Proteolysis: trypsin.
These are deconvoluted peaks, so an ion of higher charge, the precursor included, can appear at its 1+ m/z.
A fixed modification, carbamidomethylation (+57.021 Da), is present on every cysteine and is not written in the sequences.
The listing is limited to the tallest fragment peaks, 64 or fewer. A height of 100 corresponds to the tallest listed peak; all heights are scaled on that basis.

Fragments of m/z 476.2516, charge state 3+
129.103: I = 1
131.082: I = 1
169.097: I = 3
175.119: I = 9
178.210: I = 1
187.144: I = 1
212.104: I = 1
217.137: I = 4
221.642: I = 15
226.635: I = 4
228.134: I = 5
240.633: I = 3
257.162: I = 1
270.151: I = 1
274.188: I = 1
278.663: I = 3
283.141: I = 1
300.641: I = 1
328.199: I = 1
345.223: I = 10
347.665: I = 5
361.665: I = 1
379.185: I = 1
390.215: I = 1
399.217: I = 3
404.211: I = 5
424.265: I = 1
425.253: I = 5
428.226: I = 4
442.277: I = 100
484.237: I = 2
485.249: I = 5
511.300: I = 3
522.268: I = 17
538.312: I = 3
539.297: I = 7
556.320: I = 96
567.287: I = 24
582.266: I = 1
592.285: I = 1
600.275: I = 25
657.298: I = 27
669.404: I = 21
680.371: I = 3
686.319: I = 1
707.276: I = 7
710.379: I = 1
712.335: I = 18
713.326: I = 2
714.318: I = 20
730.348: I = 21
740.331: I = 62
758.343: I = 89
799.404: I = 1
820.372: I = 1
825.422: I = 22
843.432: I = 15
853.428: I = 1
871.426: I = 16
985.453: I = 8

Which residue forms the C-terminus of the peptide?
Arginine, i.e. R.

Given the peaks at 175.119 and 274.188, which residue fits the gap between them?
They sit 99.069 apart, and that matches valine (V) (residue mass 99.068).

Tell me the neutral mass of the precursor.
Neutral mass = 3 × (m/z − 1.00728) = 1425.733 Da.

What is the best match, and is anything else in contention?
AREAGDGTINPAVR
Confidence: near certain, 99%
Also possible: none

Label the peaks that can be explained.
169.10 is int. PA; 175.12 is y(1); 212.10 is int. NP; 221.64 is y(4)^2+; 228.13 is int. IN; 257.16 is y(2)-NH3; 270.15 is y(5)-NH3^2+; 274.19 is y(2); 278.66 is y(5)^2+; 283.14 is int. NPA; 300.64 is b(6)^2+; 328.20 is y(3)-NH3; 345.22 is y(3); 424.27 is y(4)-H2O; 425.25 is y(4)-NH3; 428.23 is b(4); 442.28 is y(4); 484.24 is b(10)-H2O^2+; 485.25 is b(5); 539.30 is y(5)-NH3; 556.32 is y(5); 582.27 is b(6)-H2O; 600.28 is b(6); 657.30 is b(7); 669.40 is y(6); 730.35 is a(8); 740.33 is b(8)-H2O; 758.34 is b(8); 843.43 is a(9); 871.43 is b(9)

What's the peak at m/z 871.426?
m/z: 871.426 | Ion: b(9) | Description: the first 9 residues (AREAGDGTI), charge 1+

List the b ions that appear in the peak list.
b4, b5, b6, b7, b8 and b9.

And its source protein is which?
CDGSH iron-sulfur domain-containing protein 2 homologue (LOC113500730, A0A7E5W9P6, Trichoplusia ni), residues 60 to 73.

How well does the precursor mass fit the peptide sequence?
Taking 476.2514 as the calculated m/z, the error equals +0.4 ppm.